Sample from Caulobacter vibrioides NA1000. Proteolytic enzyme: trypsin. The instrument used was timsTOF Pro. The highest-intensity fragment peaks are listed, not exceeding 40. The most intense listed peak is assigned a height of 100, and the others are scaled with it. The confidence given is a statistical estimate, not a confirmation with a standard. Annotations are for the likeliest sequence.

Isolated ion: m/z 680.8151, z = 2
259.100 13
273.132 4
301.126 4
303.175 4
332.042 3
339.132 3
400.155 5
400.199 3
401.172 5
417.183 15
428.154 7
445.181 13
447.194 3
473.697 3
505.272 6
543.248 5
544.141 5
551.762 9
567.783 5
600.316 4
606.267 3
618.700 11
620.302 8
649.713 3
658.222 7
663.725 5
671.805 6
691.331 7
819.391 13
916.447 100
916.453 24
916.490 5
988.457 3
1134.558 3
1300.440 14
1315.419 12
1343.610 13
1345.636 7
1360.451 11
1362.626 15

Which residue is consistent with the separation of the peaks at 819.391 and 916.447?
The interval measures 97.056 and matches proline (P), residue mass 97.053.

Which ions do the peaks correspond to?
916.45  y9
417.18  a4
259.10  b3
819.39  y8
445.18  b4
551.76  y10++
620.30  y6
691.33  y7
428.15  b4-NH3
505.27  y5
671.81  prec-H2O++
543.25  y10-NH3++
303.18  y3
273.13  internal NW-CO
301.13  internal NW

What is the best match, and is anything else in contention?
SGNWPQADTTGAR
ID confidence: almost certain
Alternatives: none found

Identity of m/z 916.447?
m/z 916.447 is identified as y9, representing the last 9 residues (PQADTTGAR), charge 1+.

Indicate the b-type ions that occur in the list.
b3 and b4.

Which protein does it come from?
Pentapeptide repeat protein (CCNA_00624, A0A0H3C568), residues 373 to 385.